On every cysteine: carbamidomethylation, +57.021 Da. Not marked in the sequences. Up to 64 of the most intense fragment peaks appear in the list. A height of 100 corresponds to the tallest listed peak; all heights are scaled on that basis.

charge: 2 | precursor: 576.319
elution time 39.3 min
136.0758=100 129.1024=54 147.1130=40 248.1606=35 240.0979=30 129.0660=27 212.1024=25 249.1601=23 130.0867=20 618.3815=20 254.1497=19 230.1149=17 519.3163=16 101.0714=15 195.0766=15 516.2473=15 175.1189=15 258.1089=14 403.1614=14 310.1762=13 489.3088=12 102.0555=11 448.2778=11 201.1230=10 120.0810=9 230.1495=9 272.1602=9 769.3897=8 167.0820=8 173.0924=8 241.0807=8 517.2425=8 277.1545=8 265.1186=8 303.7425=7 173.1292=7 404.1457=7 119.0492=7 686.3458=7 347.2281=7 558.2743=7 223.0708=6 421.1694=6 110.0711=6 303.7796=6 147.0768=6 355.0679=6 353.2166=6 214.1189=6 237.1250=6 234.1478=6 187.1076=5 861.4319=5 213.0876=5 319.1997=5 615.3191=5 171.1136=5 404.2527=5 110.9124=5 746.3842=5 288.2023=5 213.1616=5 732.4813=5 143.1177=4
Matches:
  QEYIVATVTK | 99%
Modifications: none; Molecular formula: C52H86N12O17; Matched intensity: 68%; Cleavages seen: 8 of 9; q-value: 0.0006; Organism: Drosophila melanogaster; Observed mass: 1150.623 Da; Residues the ladder does not order: Q1-E2
Peak annotations:
101.0714 → a1
102.0555 → imm E
129.1024 → y1-H2O
130.0867 → y1-NH3
136.0758 → imm Y
143.1177 → int VA-CO
147.1130 → y1
171.1136 → int VA
173.0924 → int AT
173.1292 → int TV-CO
201.1230 → int TV
213.1616 → int IV
230.1149 → a2
230.1495 → y2-H2O
240.0979 → b2-H2O
241.0807 → b2-NH3
248.1606 → y2
249.1601 → int YI-CO
254.1497 → int VAT-H2O
258.1089 → b2
272.1602 → int VAT
277.1545 → int YI
347.2281 → y3
403.1614 → b3-H2O
404.1457 → b3-NH3
421.1694 → b3
448.2778 → y4
516.2473 → b4-H2O
519.3163 → y5
615.3191 → b5-H2O
618.3815 → y6
686.3458 → b6-H2O

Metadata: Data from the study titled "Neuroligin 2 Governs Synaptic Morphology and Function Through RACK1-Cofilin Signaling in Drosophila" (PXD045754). The material is from Drosophila melanogaster. Protease: trypsin. Measured on Q Exactive (HCD).